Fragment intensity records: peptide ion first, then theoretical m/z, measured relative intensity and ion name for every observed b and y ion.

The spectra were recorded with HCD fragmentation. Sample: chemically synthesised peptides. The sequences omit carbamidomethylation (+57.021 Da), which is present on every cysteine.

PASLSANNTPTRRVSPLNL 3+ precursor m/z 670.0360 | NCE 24
132.1019 4 y1+
169.0972 33 b2+
256.1292 15 b3+
369.2133 7 b4+
741.4128 4 y13++
776.9313 19 y14++
820.4474 48 y15++
876.9894 15 y16++
920.5054 100 y17++
956.0240 44 y18++

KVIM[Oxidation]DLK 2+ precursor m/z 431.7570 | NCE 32
147.1128 84 y1+
228.1707 7 b2+
260.1969 100 y2+
341.2547 5 b3+
375.2238 15 y3+
488.2901 4 b4+
522.2592 18 y4+
603.3171 44 b5+
635.3433 60 y5+
716.4011 4 b6+
734.4117 44 y6+

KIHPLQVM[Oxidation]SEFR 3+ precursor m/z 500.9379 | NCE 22
242.1863 2 b2+
295.1947 5 b5++
322.1874 15 y2+
343.1523 10 y5++
359.2239 34 b6++
379.2452 51 b3+
392.6866 17 y6++
408.7581 27 b7++
451.2299 5 y3+
456.7158 10 y7++
482.2758 22 b8++
513.2579 2 y8++
538.2620 41 y4+
561.7842 100 y9++
589.3820 12 b5+
630.3137 10 y10++
685.2974 34 y5+
686.8557 5 y11++
717.4406 15 b6+
784.3658 24 y6+
816.5090 5 b7+
912.4244 12 y7+

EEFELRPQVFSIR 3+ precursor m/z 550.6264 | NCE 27
175.1190 2 y1+
259.0925 10 b2+
261.6554 2 y4++
375.2350 6 y3+
423.7452 8 y7++
501.7958 46 y8++
522.3035 14 y4+
558.3378 100 y9++
621.3719 7 y5+
622.8591 72 y10++
696.3933 93 y11++
749.4304 1 y6+
760.9146 5 y12++
846.4832 11 y7+

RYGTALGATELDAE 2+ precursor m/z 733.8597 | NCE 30
148.0604 65 y1+
219.0975 72 y2+
320.1717 4 b2+
334.1245 18 y3+
360.1954 6 b7++
377.1932 1 b3+
395.7140 12 b8++
446.2378 17 b9++
447.2086 11 y4+
478.2408 10 b4+
510.7591 12 b10++
549.2780 28 b5+
567.3011 7 b11++
576.2512 3 y5+
624.8146 9 b12++
660.3331 3 b13++
662.3621 71 b6+
677.2988 2 y6+
719.3835 33 b7+
790.4206 79 b8+
891.4683 43 b9+
1020.5109 100 b10+
1133.5950 32 b11+
1248.6219 56 b12+
1319.6591 8 b13+

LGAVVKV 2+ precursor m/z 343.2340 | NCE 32
118.0863 5 y1+
171.1128 51 b2+
242.1499 17 b3+
246.1812 100 y2+
341.2183 6 b4+
345.2496 34 y3+
440.2867 10 b5+
444.3181 7 y4+
515.3552 8 y5+
572.3766 42 y6+

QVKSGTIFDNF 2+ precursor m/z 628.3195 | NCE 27
166.0863 100 y1+
228.1343 25 b2+
280.1292 59 y2+
395.1561 22 y3+
431.2451 8 b8++
443.2613 6 b4+
488.7585 27 b9++
514.7560 6 y9++
542.2245 27 y4+
714.4145 34 b7+
861.4828 11 b8+
976.5098 50 b9+
1028.5048 31 y9+
1090.5527 17 b10+

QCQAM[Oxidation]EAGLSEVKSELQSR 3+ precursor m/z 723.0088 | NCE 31
175.1190 11 y1+
262.1510 7 y2+
289.0965 39 b2+
390.2096 10 y3+
417.1551 7 b3+
424.2352 18 y7++
473.7694 20 y8++
503.2936 21 y4+
538.2908 7 y9++
581.8068 34 y10++
632.3362 16 y5+
638.3488 11 y11++
666.8595 64 y12++
702.3781 77 y13++
719.3682 100 y6+
766.8994 75 y14++
840.4171 66 y15++
847.4632 67 y7+
875.9356 67 y16++
892.3287 3 b8+
939.9649 26 y17++
946.5316 31 y8+
1019.9802 8 y18++
1075.5742 16 y9+
1162.6062 31 y10+
1403.7489 3 y13+